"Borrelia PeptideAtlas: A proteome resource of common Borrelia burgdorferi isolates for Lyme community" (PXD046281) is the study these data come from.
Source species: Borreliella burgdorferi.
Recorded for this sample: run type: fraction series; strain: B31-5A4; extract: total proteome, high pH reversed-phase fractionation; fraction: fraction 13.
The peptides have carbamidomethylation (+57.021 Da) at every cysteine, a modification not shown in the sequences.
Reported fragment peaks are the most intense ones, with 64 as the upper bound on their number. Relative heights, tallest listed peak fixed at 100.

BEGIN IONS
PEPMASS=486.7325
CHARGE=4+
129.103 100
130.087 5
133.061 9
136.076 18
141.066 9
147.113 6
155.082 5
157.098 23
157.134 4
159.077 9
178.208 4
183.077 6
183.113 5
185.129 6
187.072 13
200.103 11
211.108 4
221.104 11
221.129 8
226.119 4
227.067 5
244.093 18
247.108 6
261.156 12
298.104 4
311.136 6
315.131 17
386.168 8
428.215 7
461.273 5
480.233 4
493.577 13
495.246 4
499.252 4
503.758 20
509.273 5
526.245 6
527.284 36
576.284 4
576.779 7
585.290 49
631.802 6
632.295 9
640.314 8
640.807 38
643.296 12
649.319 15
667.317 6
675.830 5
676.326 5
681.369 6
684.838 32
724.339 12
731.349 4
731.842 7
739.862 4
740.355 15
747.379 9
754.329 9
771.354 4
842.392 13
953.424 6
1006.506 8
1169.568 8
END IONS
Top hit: not identified
Neutral mass: 1942.901 Da